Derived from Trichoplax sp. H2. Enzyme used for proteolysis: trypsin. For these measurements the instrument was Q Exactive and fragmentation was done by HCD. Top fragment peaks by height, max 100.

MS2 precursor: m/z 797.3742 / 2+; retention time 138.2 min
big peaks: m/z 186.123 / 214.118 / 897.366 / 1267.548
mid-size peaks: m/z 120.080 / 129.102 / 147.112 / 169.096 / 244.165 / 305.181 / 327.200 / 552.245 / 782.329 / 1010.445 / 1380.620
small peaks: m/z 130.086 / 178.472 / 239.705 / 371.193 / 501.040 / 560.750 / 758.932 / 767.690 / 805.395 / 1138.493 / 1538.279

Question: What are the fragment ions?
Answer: 147.112 = y1 | 305.181 = y3 | 552.245 = y5 | 782.329 = y7 | 897.366 = y8 | 1010.445 = y9 | 1138.493 = y10 | 1267.548 = y11 | 1380.620 = y12 | 214.118 = b2 | 327.200 = b3 | 129.102 = y1-H2O | 130.086 = y1-NH3 | 560.750 = y10-H2O²⁺ | 186.123 = a2 | 371.193 = internal-IEQ

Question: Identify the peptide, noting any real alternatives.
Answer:
1) NVIEQLDTESC[Carbamidomethyl]SAK | high

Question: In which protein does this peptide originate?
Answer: GYF domain-containing protein (TRIADDRAFT_57541, B3RZQ7, Trichoplax adhaerens), residues 376 to 389.